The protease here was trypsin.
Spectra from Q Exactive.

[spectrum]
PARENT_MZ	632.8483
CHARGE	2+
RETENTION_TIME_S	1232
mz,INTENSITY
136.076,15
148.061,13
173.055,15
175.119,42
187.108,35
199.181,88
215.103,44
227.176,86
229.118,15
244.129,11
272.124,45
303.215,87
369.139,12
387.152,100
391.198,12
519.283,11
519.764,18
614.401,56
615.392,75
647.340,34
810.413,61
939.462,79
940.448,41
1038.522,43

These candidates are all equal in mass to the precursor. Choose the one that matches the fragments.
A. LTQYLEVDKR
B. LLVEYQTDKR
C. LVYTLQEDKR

B, that is, LLVEYQTDKR.

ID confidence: 99%
Peaks accounted for: 199.18 [a2], 303.22 [y2], 227.18 [b2], 939.46 [y7], 810.41 [y6], 1038.52 [y8], 175.12 [y1], 647.34 [y5], 519.76 [y8++], 136.08 [Imm-Y], 229.12 [int(VE)], 519.28 [y4], 244.13 [int(DK)]